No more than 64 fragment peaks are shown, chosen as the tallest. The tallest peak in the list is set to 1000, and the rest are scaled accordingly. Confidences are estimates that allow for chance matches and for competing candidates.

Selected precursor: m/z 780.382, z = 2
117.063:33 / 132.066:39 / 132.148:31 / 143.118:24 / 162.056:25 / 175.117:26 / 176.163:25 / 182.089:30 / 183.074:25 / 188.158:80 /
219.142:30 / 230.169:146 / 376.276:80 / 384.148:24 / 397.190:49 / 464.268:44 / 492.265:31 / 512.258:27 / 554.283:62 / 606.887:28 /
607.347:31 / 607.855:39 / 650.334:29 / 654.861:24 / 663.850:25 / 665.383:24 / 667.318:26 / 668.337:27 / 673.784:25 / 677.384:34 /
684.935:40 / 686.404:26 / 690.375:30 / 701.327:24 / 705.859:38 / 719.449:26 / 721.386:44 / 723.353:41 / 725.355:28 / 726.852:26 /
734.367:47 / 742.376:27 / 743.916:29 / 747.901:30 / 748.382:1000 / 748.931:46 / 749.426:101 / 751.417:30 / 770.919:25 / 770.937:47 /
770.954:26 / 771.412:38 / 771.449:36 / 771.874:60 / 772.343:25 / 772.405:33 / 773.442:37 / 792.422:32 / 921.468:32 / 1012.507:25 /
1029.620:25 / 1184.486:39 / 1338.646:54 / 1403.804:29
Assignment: [TMT6plex]-DFM[Oxidation]EANC[Carbamidomethyl]AK[TMT6plex]
Match confidence: 0.90
Competing matches: none
Theoretical neutral mass: 1558.7525 Da
Matched intensity: 46%
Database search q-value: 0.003
Source protein: ShKT domain-containing protein (HaLaN_00020, A0A699Y5N7)
Assigned peaks:
- tag ion, 230.169
- y1, 376.276
- a2, 464.268
- b2, 492.265
- y3, 607.347
- y4, 721.386
- precursor-CH4SO^2, 748.382
- precursor-NH3^2, 771.874
- y5, 792.422
- y6, 921.468
- b8, 1184.486

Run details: Conditions of this sample: organism: Haematococcus pluvialis; material: extracellular vesicles from culture medium; treatment: high light (350 µmol/m2/s) and sodium acetate (45 mM) stress; extract: exosome protein extraction kit, tryptic peptides; method: TMT labelling, HPLC fractionation, LC-MS/MS. The protein sample was treated with trypsin for digestion.